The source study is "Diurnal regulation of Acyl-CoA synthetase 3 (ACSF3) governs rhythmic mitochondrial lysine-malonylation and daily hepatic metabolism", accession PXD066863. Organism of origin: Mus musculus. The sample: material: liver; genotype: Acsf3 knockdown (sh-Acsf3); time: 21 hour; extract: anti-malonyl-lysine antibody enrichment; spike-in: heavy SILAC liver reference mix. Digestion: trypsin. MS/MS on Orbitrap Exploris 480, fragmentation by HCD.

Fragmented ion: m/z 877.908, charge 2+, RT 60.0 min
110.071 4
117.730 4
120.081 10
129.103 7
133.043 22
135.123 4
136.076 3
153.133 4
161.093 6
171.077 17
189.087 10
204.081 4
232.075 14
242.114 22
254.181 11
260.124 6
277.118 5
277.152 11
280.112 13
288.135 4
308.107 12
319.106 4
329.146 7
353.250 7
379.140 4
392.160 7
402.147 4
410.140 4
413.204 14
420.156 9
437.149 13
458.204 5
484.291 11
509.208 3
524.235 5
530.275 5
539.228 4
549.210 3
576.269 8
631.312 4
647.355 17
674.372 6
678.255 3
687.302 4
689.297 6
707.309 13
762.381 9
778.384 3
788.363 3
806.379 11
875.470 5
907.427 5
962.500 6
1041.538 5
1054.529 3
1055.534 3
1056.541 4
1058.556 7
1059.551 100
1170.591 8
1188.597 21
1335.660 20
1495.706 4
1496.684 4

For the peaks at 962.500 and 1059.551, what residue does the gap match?
A residue mass of 97.053, that of proline (P), matches the observed gap of 97.051.

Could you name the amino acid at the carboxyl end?
K = lysine.

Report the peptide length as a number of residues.
Number of residues: 15.

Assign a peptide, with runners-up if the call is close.
1. TSAC(cam)FEPSLDYMVTK(+6) 0.99

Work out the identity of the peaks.
y1	153.133
y2	254.181
y3	353.250
y4	484.291
y5	647.355
y6	762.381
y7	875.470
y8	962.500
y9	1059.551
y9++	530.275
y10	1188.597
y11	1335.660
y12	1495.706
b2	189.087
b3	260.124
b4	420.156
y1-H2O	135.123
y9-H2O	1041.538
y10-H2O	1170.591
b2-H2O	171.077
b3-H2O	242.114
b4-H2O	402.147
b5-H2O	549.210
b6-H2O	678.255
a2	161.093
a4	392.160
internal AC(cam)-CO	204.081
internal AC(cam)	232.075
internal FE	277.118
internal C(cam)F-CO	280.112
internal C(cam)F	308.107
internal SAC(cam)	319.106
internal DYM	410.140
internal PSLD	413.204
internal C(cam)FE	437.149
internal DYMV	509.208
internal PSLDY	576.269
internal PSLDYM	707.309
F immonium	120.081
C(cam) immonium	133.043
Y immonium	136.076

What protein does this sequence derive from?
Carbamoyl-phosphate synthase [ammonia], mitochondrial (Cps1, Q8C196), residues 758 to 772.

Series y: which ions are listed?
y1, y2, y3, y4, y5, y6, y7, y8, y9, y10, y11 and y12.

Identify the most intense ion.
m/z 1059.551 corresponds to y9, i.e. the last 9 residues (PSLDYMVTK), charge 1+.

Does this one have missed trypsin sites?
No, none.